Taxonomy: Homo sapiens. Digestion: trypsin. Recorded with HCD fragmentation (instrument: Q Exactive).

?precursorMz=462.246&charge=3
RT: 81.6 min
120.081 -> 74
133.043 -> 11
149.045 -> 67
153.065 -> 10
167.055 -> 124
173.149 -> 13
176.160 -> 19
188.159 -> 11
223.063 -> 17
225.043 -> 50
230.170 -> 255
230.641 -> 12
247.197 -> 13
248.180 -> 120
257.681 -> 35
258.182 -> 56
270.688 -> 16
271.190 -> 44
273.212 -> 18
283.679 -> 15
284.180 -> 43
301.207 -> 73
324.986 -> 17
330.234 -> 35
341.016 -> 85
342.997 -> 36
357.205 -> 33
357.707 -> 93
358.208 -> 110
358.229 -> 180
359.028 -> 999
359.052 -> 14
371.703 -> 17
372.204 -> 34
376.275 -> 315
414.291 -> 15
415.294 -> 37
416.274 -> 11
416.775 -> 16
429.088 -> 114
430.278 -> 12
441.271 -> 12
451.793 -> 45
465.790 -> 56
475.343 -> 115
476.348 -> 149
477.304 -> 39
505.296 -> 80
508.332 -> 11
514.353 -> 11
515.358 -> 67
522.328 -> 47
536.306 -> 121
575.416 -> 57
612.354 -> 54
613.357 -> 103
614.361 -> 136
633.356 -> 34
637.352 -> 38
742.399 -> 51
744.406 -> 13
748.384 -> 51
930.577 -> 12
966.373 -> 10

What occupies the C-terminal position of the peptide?
K, lysine.

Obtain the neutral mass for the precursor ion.
That works out to 1383.716 Da: (m/z − 1.00728) × 3.

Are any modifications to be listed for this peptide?
Yes, it bears a TMT 6/10/11-plex tag on the N-terminus, carbamidomethylation on C6 and a TMT 6/10/11-plex tag on K7.

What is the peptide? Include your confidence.
[TMT6plex]-QFQDTC[Carbamidomethyl]K[TMT6plex] (fairly high)

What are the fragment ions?
376.275 y1
230.170 cleaved tag
358.229 b1
536.306 y2
505.296 b2
120.081 immonium F
748.384 b4
477.304 a2
637.352 y3
330.234 a1
633.356 b3
133.043 immonium C(cam)

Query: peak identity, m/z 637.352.
Ion: y3. m/z: 637.352. Corresponds to the last 3 residues (TCK), charge 1+.